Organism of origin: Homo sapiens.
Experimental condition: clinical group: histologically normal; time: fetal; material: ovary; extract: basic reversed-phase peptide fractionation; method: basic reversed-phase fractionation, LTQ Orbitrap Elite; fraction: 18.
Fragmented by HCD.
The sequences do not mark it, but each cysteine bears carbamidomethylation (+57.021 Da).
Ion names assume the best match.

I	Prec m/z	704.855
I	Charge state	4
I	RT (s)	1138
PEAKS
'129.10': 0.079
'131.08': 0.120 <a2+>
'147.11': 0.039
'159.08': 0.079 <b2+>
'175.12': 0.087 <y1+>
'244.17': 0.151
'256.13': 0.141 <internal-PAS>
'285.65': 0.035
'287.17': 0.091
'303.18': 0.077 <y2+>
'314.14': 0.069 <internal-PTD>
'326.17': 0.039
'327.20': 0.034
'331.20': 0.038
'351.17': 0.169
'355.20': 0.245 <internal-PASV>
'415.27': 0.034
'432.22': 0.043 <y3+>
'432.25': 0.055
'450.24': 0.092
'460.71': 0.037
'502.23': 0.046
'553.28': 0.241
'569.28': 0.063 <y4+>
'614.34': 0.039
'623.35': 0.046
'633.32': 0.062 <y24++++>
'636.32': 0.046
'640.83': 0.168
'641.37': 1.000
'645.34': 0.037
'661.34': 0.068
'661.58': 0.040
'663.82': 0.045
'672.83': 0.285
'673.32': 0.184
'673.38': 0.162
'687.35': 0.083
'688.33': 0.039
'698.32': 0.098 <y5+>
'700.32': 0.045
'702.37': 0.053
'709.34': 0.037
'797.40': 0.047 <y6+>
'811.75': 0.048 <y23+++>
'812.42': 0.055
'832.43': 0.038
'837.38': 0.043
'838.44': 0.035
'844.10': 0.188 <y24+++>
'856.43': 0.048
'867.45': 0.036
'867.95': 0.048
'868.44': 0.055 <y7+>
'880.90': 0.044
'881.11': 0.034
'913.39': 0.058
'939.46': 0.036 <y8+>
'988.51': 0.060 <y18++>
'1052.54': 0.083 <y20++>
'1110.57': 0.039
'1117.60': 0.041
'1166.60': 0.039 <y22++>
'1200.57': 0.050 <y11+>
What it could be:
1) SAQPTDLGAHKRPASVSSSAAVEHEQR, probability 99%
Calculated monoisotopic mass: 2815.3961 Da
Bonds covered: 15 of 26
Residues the ladder does not order: S1-A2, D6-L7, G8-A9, H10-V16